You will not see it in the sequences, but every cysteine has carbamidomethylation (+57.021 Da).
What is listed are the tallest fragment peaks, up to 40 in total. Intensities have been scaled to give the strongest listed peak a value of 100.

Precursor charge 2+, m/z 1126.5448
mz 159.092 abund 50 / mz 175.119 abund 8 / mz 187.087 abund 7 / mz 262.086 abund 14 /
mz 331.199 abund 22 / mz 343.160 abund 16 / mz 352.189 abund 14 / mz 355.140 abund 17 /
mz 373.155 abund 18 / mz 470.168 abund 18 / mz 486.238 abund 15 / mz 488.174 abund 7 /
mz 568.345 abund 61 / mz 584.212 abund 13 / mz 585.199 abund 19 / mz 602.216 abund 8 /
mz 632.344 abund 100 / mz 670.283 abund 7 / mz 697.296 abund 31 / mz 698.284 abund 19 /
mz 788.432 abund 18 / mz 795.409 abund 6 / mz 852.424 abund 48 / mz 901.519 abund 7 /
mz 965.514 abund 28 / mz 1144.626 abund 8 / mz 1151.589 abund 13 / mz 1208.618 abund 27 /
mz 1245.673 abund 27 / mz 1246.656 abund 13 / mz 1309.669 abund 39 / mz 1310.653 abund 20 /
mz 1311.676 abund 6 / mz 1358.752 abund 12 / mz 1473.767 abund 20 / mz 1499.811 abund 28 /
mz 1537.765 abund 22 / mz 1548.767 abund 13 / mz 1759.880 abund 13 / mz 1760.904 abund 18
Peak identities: y(5) at 632.344; y(6) at 795.409; y(7) at 852.424; y(8) at 965.514; y(9) at 1151.589; y(10) at 1208.618; y(11) at 1309.669; y(13) at 1537.765; b(3) at 373.155; b(4) at 488.174; b(5) at 602.216; y(5)-CH4SO at 568.345; y(7)-CH4SO at 788.432; y(8)-CH4SO at 901.519; y(12)-CH4SO at 1358.752; y(13)-CH4SO at 1473.767; b(3)-H2O at 355.140; b(4)-H2O at 470.168; b(5)-H2O at 584.212; b(5)-NH3 at 585.199; b(6)-H2O at 697.296; b(6)-NH3 at 698.284; DNI internal at 343.160; PM[Oxidation]QI internal at 486.238; imm(W) at 159.092
Peptide call: EGWDNIDITGWLGYPM[Oxidation]QIK
Posterior probability: 99%
Alternative assignments: none
Modified residues: oxidation on M16; Chemical formula: C103H150N24O31S; Precursor mass error: +5.8 ppm; From protein: Myo-inositol-1-phosphate synthase (MXAN_0452, Q1DF51); Protein positions: 334-352; Organism: Myxococcus xanthus; Neutral mass: 2251.075 Da; Residues the ladder does not order: E1-W3, D7-I8, P15-K19

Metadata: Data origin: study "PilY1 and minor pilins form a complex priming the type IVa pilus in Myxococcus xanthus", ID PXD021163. The biological material was derived from Myxococcus xanthus DK 1622. Sample details: strain: DK1622 derivative. Cleaved with trypsin. Which instrument? Q Exactive.